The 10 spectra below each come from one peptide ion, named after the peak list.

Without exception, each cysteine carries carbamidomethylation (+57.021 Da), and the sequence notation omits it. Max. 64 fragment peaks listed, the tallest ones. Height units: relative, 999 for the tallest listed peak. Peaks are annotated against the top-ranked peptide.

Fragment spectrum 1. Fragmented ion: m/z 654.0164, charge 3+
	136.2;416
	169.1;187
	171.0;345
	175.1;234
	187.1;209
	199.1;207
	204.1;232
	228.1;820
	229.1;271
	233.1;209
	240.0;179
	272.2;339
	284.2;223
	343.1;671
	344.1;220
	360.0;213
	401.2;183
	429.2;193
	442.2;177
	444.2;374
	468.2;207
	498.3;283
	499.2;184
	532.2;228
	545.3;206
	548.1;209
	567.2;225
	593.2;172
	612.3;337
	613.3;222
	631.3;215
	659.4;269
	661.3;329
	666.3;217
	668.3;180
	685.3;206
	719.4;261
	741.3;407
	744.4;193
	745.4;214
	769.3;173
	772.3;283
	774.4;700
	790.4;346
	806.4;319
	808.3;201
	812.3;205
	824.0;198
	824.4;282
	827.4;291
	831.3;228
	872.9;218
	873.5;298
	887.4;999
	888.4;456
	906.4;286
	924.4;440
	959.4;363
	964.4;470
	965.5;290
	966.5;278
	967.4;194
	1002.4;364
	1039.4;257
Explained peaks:
y1 +R 175.1
y3 +II 401.2
y6 +ASC 719.4
y7 +A 790.4
y8 +P 887.4
y8^2+ 444.2
b5 545.3
b7 +GG 659.4
b13-18^2+ 612.3
a2 233.1
y5-17 or a7 631.3
b8 or y15^2+ 772.3
y8 isotope 888.4
Candidate: M[+15.9949]LVGQGGILSTPAASCIIR (confidence 0.99)

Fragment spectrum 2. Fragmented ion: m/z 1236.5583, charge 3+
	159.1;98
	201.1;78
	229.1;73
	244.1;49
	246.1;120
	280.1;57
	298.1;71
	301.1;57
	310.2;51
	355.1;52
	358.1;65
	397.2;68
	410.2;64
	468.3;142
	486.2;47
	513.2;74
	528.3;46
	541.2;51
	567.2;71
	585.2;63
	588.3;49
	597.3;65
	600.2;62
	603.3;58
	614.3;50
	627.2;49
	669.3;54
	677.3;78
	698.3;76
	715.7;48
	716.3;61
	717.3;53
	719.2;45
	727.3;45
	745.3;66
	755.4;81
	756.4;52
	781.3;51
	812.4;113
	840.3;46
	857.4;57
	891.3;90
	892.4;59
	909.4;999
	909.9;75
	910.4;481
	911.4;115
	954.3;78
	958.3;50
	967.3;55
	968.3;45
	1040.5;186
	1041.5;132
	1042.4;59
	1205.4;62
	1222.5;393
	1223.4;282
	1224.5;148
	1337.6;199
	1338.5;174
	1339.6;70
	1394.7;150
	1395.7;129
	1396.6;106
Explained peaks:
y2 +YK 310.2
y3 +S 397.2
y4 +A 468.3
y5 +E 597.3
y7 +GT 755.4
y8 +G 812.4
y9 +P 909.4
y10 +M 1040.5
y13 +PSL 1337.6
y13^2+ 669.3
y14 +G 1394.7
b2 +DL 229.1
b3 +E 358.1
b6 +STG 603.3
b7 +L 716.3
y9-18 891.3
y12-18 1222.5
b5-18 528.3
b6-18 585.2
a2 201.1
imm. W 159.1
y10 isotope 1041.5
y12-18 isotope 1223.4
y13 isotope 1338.5
y14 isotope 1395.7
Candidate: DLESTGLGFM[+15.9949]GM[+15.9949]GVSGGEEGALWGPSLMPGGTEASYK (confidence 0.90)

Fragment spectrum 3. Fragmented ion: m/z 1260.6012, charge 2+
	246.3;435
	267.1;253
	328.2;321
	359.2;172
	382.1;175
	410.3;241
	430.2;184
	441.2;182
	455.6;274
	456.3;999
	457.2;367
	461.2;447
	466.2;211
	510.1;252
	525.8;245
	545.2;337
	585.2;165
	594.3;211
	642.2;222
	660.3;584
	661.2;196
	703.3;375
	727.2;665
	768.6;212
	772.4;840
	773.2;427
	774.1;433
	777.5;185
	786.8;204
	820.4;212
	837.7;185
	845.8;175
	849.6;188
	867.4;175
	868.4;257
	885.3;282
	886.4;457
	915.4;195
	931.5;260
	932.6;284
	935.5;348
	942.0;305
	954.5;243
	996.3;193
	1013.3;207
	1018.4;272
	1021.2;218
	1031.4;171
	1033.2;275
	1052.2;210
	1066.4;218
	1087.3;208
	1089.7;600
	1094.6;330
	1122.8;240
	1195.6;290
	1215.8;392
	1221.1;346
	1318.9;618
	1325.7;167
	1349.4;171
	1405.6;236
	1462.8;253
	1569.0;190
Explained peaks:
y2 +VK 246.3
y3 +I 359.2
y4 +P 456.3
y17^2+ 931.5
b2 +HE 267.1
b3 +D 382.1
b4 +Y 545.2
b6 +NI 772.4
b7 +I 885.3
b5-17 642.2
b7-18 867.4
b7-17 868.4
b8-18 954.5
y4 isotope 457.2
b6 isotope 773.2
Candidate: HEDYNIISNASCTTNCLAPIVK (confidence 0.90)

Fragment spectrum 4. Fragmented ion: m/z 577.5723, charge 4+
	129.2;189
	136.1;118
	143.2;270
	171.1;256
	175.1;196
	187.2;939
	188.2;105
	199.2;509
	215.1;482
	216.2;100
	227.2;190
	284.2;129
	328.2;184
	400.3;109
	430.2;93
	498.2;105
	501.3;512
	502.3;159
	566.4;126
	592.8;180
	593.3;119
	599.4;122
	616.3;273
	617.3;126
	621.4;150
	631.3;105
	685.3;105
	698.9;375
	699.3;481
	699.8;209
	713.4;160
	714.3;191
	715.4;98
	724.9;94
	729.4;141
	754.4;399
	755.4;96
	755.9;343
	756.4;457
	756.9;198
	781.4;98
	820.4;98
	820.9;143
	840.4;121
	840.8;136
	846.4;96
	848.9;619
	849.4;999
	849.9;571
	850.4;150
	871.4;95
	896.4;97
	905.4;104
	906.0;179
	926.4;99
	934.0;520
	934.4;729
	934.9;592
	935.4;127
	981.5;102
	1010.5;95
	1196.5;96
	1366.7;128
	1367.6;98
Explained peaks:
y1 +R 175.1
y3 +PK 400.3
y4 +T 501.3
y5 +D 616.3
y6 +L 729.4
y10^2+ 592.8
y12^2+ +PD 699.3
y13^2+ +N 756.4
y14^2+ +E 820.9
y15^2+ +G 849.4
y15^3+ 566.4
y16^2+ +L 906.0
y17^2+ +G 934.4
b2 +TL 215.1
b3 +L 328.2
b5 +IG 498.2
b16^2+ 846.4
y9-18 1010.5
b12-18^2+ 631.3
a2 187.2
y4 isotope 502.3
y5 isotope 617.3
Candidate: TLLIGLGENPDREGLLDTPKR (confidence 0.99)

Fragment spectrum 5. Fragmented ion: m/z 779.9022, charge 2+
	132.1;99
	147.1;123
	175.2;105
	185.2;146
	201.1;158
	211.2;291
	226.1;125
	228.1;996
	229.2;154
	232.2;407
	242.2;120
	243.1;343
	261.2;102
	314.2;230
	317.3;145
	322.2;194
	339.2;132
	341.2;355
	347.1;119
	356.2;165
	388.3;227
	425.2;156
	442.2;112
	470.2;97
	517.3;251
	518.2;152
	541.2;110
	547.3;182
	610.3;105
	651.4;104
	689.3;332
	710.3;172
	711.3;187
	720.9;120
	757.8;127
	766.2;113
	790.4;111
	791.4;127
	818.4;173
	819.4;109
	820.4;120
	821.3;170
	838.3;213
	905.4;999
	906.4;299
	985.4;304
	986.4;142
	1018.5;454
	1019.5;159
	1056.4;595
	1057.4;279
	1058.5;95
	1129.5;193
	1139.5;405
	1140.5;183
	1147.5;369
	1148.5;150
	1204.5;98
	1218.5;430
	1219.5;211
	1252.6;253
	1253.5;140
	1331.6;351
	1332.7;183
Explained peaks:
y1 +K 147.1
y3 +GL 317.3
y4 +A 388.3
y5 +E 517.3
y7 +GD 689.3
y8 +E 818.4
y9 +S 905.4
y10 +I 1018.5
y11 +E 1147.5
y12 +A 1218.5
y13 +L 1331.6
b2 +VQ 228.1
b3 +L 341.2
b5 +AE 541.2
y2-18 242.2
y11-18 1129.5
b2-17 211.2
y8 isotope 819.4
y9 isotope 906.4
y10 isotope 1019.5
y11 isotope 1148.5
y12 isotope 1219.5
y13 isotope 1332.7
Candidate: VQLAEISEGDEAGLK (confidence 0.99)

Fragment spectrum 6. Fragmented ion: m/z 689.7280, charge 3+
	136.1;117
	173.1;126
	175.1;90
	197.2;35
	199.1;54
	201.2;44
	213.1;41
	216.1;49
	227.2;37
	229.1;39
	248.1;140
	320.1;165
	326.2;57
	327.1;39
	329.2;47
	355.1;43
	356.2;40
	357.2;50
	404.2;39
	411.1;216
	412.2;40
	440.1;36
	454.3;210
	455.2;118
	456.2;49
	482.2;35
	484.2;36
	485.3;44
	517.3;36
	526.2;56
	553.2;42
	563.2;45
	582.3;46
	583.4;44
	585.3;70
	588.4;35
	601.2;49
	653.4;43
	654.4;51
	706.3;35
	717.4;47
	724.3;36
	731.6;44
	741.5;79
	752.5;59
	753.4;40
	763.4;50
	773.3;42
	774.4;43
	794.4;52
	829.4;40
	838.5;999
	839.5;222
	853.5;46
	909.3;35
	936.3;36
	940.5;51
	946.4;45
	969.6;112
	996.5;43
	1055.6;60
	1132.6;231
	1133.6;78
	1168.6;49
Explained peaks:
y3 +PLK 357.2
y4 +P 454.3
y5 +K 582.3
y6 +A 653.4
y8 +TV 853.5
y9 +S 940.5
y10 +D 1055.6
y11 +L 1168.6
b2 +SL 201.2
b3 +Q 329.2
b5-18 526.2
a2 173.1
Candidate: SLQSQLLELDSTVAKPPLK (confidence 0.99)

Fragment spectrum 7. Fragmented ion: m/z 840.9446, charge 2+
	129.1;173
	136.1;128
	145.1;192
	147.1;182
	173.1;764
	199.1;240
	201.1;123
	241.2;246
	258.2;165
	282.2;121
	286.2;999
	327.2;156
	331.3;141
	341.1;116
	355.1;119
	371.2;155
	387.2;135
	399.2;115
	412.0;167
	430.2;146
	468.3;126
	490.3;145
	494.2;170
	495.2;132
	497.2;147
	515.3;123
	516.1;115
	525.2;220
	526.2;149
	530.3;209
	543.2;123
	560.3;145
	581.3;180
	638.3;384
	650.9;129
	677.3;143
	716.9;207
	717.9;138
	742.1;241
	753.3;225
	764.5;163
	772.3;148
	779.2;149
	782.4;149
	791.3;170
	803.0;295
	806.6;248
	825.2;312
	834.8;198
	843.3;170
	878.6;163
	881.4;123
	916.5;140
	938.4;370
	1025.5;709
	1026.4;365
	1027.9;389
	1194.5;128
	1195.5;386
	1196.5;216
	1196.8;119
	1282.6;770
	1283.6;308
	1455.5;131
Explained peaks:
y1 +K 147.1
y3 +LA 331.3
y4 +Y 494.2
y5 +S 581.3
y6 +G 638.3
y7 +D 753.3
y8 +Q 881.4
y9 +G 938.4
y10 +S 1025.5
y12 +GI 1195.5
y13 +S 1282.6
b2 +TA 173.1
b3 +L 286.2
b4 +I 399.2
b6 +SG 543.2
y1-18 129.1
y2-17 201.1
b5-18 468.3
b6-18 525.2
b9-18 782.4
a2 145.1
a3 258.2
a4 371.2
a6 515.3
imm. Y 136.1
y10 isotope 1026.4
y12 isotope 1196.5
y13 isotope 1283.6
Candidate: TALISGISGQDGSYLAK (confidence 0.99)

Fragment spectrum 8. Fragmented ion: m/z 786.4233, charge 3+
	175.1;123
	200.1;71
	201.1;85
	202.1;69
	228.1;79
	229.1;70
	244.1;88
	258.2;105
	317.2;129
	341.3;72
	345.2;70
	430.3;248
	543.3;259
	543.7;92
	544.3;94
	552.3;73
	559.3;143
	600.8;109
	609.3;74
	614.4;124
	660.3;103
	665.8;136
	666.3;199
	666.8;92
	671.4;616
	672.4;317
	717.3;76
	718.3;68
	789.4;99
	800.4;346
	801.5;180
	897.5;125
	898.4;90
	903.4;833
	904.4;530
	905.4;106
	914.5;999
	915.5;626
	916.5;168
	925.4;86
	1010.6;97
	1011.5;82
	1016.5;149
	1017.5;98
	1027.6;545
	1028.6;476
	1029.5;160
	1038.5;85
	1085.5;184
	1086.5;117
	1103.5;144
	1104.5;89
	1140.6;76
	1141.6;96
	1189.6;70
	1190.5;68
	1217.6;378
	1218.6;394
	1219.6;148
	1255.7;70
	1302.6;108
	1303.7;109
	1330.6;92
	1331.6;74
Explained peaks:
y1 +R 175.1
y3 +AA 317.2
y4 +L 430.3
y5 +I 543.3
y6 +A 614.4
y7 +G 671.4
y8 +E 800.4
y9 +N 914.5
y10 +L 1027.6
y11 +L 1140.6
b2 +RT 258.2
b5 +PGF 559.3
b6 +T 660.3
b7 +G 717.3
b9 +AD 903.4
b10 +L 1016.5
b11 +S 1103.5
b11^2+ 552.3
b12 +N 1217.6
b12^2+ 609.3
b13 +L 1330.6
b13^2+ 666.3
y2-18 228.1
y9-17 897.5
y10-17 1010.6
a12 1189.6
b11-17^2+ or b11-18^2+ 543.7
y7 isotope 672.4
y8 isotope 801.5
y9-17 isotope 898.4
b9 isotope 904.4
y9 isotope 915.5
b10 isotope 1017.5
b11 isotope 1104.5
b13 isotope 1331.6
Candidate: RTPGFTGADLSNLLNEGAILAAR (confidence 0.99)

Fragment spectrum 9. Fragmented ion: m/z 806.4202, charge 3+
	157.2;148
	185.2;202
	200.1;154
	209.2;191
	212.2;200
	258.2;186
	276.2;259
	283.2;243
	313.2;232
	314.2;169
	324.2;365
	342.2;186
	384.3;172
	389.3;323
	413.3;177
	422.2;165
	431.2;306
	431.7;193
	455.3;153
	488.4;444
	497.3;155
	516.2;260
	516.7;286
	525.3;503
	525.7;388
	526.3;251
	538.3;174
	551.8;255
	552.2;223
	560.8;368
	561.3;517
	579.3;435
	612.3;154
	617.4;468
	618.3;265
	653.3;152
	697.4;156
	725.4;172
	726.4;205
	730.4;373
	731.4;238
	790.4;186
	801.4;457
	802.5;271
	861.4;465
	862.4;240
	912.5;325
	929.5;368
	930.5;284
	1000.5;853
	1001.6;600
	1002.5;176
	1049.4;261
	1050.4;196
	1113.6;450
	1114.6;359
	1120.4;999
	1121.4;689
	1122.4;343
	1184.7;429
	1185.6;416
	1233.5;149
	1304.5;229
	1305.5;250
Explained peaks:
y2 +EK 276.2
y3 +L 389.3
y4 +V 488.4
y5 +E 617.4
y6 +I 730.4
y7 +A 801.4
y8 +Q 929.5
y9 +A 1000.5
y10 +I 1113.6
y11 +A 1184.7
b2 +AH 209.2
b3 +D 324.2
b6 +PGT 579.3
b8 +PN 790.4
b9 +A 861.4
b9^2+ 431.2
b11 +MG 1049.4
b11^2+ 525.3
b12 +A 1120.4
b12^2+ 560.8
b13 +I 1233.5
b14 +A 1304.5
y2-18 258.2
y8-17 912.5
b12-18^2+ 551.8
y7 isotope 802.5
b9 isotope 862.4
y9 isotope 1001.6
b11 isotope 1050.4
y10 isotope 1114.6
b12 isotope 1121.4
Candidate: AHDPGTPNAMGAIAIAQAIEVLEK (confidence 0.99)

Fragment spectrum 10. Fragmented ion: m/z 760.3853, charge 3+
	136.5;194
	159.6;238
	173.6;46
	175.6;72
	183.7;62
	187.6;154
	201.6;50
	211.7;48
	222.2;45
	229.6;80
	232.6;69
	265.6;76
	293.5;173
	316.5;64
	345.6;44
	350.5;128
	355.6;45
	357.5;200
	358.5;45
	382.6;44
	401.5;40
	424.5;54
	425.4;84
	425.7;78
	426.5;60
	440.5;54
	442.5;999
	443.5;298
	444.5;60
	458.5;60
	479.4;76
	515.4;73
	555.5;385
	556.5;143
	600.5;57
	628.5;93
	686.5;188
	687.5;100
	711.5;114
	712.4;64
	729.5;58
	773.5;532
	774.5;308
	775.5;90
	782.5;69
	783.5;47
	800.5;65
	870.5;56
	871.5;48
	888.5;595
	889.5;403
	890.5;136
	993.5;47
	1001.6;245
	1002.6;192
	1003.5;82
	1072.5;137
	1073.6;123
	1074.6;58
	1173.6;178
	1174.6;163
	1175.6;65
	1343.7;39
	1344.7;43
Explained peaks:
y4 442.5
y5 +I 555.5
y6 +M 686.5
y7 +S 773.5
y8 +D 888.5
y9 +I 1001.6
y10 +A 1072.5
y11 +T 1173.6
y13 +GI 1343.7
b3 +SVY 350.5
b4 +E 479.4
b9 993.5
y4-17 425.4
y8-18 870.5
y4 isotope 443.5
y5 isotope 556.5
y6 isotope 687.5
y7 isotope 774.5
y8 isotope 889.5
y9 isotope 1002.6
y11 isotope 1174.6
Candidate: SVYEPMQTGITAIDSMIPIGR (confidence 0.99)

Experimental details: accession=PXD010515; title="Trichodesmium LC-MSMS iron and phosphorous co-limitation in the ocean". In terms of species, the sample is from Trichodesmium erythraeum IMS101. Conditions of this sample: strain: IMS101. Digested with trypsin. Measurements were performed with Orbitrap Fusion as the instrument. Low-resolution MS/MS; allow 0.5 m/z on fragment masses.